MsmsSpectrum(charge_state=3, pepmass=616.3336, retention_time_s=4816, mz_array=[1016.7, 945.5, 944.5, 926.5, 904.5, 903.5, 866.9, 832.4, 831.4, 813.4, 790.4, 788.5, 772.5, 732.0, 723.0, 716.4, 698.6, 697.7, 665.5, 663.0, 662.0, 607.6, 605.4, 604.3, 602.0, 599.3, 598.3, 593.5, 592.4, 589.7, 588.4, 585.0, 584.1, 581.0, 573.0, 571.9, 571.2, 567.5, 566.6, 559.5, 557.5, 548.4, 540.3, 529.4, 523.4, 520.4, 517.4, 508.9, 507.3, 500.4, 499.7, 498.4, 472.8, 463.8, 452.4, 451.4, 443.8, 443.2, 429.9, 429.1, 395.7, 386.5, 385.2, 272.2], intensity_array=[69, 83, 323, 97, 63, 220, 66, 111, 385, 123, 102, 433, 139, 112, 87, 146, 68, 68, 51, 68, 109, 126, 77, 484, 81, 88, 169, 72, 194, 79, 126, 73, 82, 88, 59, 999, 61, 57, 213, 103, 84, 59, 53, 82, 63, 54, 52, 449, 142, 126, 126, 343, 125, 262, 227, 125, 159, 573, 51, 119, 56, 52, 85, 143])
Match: [TMTpro]-TWPTIIDTDDLPR
Conf.: very strong
Mods: a TMTpro tag on the N-terminus | Elemental formula: C77[13C]7H132N18[15N]2O26 | Bonds covered: 8 of 12 | Source protein: Disco-interacting protein 2 homolog B (DIP2B, Q9P265) | Position in protein: 1126-1138 | Organism: Homo sapiens | Residues whose order the peaks leave open: T1-W2, P3-T4, T8-D9, P12-R13
Annotation:
272.2 → y2 +PR
385.2 → y3 +L
500.4 → y4 +D
716.4 → y6 +TD
831.4 → y7 +D
944.5 → y8 +I
472.8 → y8++
529.4 → y9++ +I
592.4 → b2 +[TMTpro]-TW
790.4 → b4 +PT
903.5 → b5 +I
1016.7 → b6 +I
508.9 → b6++
566.6 → b7++ +D
732.0 → b10++ +TDD
788.5 → b11++ +L
598.3 → y5-NH3
813.4 → y7-H2O
926.5 → y8-H2O
520.4 → y9-H2O++
772.5 → b4-H2O
557.5 → b7-H2O++
665.5 → b9-H2O++
723.0 → b10-H2O++
593.5 → b2 isotope
599.3 → y5-NH3 isotope
832.4 → y7 isotope
904.5 → b5 isotope
945.5 → y8 isotope

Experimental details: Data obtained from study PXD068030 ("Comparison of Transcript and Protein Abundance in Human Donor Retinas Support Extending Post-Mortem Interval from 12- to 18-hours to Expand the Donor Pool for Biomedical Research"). Source species: Homo sapiens. The sample: material: retina (macular punch inferior to fovea); mixed in multiplex: post-mortem interval 12 h and 18 h, 7 donors; fraction: high pH fraction 26% acetonitrile. Proteins were proteolysed with trypsin. MS/MS on Orbitrap Eclipse, fragmentation by CID. Fragment m/z values are accurate only to about 0.5.